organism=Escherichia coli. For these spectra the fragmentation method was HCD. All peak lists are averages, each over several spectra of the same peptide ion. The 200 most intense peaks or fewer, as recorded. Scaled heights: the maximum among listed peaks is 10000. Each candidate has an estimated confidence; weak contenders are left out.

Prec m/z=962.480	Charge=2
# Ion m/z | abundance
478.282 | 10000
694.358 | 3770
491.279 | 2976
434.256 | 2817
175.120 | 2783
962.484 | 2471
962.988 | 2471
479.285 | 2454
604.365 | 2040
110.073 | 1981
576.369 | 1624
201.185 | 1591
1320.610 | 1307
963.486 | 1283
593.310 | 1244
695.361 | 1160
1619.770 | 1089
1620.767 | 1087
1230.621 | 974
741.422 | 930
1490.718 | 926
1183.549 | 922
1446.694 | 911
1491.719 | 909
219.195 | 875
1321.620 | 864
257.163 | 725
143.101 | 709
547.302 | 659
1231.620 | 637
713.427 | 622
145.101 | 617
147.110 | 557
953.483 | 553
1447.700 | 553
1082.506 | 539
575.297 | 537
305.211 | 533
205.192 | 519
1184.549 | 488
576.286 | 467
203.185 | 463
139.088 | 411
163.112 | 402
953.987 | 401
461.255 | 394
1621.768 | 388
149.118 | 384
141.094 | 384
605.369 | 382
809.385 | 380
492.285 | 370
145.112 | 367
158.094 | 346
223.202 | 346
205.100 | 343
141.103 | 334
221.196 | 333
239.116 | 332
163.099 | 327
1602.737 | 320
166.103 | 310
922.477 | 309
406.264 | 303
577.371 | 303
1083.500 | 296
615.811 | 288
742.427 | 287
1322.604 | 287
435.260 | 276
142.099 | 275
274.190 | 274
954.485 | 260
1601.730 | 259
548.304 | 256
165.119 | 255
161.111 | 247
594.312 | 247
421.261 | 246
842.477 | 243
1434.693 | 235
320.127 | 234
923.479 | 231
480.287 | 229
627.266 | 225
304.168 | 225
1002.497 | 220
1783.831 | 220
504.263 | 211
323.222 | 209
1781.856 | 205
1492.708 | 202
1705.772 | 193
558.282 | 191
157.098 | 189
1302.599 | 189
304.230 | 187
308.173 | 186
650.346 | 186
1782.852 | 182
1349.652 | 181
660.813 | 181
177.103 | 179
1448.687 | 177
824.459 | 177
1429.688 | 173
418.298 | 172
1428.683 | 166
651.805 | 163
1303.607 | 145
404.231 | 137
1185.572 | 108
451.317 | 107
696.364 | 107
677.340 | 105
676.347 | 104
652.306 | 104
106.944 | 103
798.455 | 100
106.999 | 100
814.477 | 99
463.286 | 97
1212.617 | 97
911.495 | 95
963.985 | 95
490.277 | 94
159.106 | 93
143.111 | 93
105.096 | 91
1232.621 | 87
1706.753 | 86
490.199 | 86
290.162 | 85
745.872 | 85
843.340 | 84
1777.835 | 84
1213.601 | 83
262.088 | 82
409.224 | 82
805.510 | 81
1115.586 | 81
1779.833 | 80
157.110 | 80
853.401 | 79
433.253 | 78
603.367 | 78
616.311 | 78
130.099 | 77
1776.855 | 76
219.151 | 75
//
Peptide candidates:
* [iTRAQ8plex]-EGIHTC[Carbamidomethyl]LDTN[Deamidated]GFVR (firm)
Modifications: an iTRAQ 8-plex tag on the N-terminus, carbamidomethylation on C6 and deamidation on N10 | Monoisotopic mass: 1922.9463 Da | Bonds covered: 13 of 13 | From protein: Pyruvate formate-lyase 1-activating enzyme (pflA, P0A9N4) | Location: 98-111 | Protein's organism: Escherichia coli | Stretches of unproven order: none
Peak assignments: 175.120 is y1, 274.190 is y2, 421.261 is y3, 478.282 is y4, 593.310 is y5, 694.358 is y6, 809.385 is y7, 922.477 is y8, 1082.506 is y9, 1183.549 is y10, 1320.610 is y11, 660.813 is y11++, 1490.718 is y13, 745.872 is y13++, 434.256 is b1, 491.279 is b2, 604.365 is b3, 741.422 is b4, 842.477 is b5, 1002.497 is b6, 1115.586 is b7, 1230.621 is b8, 615.811 is b8++, 1446.694 is b10, 157.110 is y1-H2O, 158.094 is y1-NH3, 257.163 is y2-NH3, 404.231 is y3-NH3, 461.255 is y4-NH3, 576.286 is y5-NH3, 676.347 is y6-H2O, 677.340 is y6-NH3, 1302.599 is y11-H2O, 651.805 is y11-H2O++, 824.459 is b5-H2O, 1212.617 is b8-H2O, 1428.683 is b10-H2O, 406.264 is a1, 463.286 is a2, 576.369 is a3, 713.427 is a4, 814.477 is a5, 953.483 is prec-H2O++, 962.484 is prec++, 177.103 is internal GF-CO, 205.100 is internal GF, 239.116 is internal HT, 262.088 is internal TC[Carbamidomethyl], 304.168 is internal GFV, 308.173 is internal GIH, 320.127 is internal N[Deamidated]GF, 409.224 is internal GIHT, 490.199 is internal TC[Carbamidomethyl]LD, 110.073 is imm. H, 305.211 is intact tag, 435.260 is b1 13C, 479.285 is y4 13C, 480.287 is y4 13C2, 492.285 is b2 13C, 577.371 is a3 13C, 594.312 is y5 13C, 605.369 is b3 13C, 616.311 is b8++ 13C, 652.306 is y11-H2O++ 13C, 695.361 is y6 13C, 696.364 is y6 13C2, 742.427 is b4 13C, 923.479 is y8 13C, 953.987 is prec-H2O++ 13C, 954.485 is prec-H2O++ 13C2, 962.988 is prec++ 13C, 963.486 is prec++ 13C2, 963.985 is prec++ 13C3, 1083.500 is y9 13C, 1184.549 is y10 13C, 1185.572 is y10 13C2, 1213.601 is b8-H2O 13C, 1231.620 is b8 13C, 1232.621 is b8 13C2, 1303.607 is y11-H2O 13C, 1321.620 is y11 13C, 1322.604 is y11 13C2, 1429.688 is b10-H2O 13C, 1447.700 is b10 13C, 1448.687 is b10 13C2, 1491.719 is y13 13C, 1492.708 is y13 13C2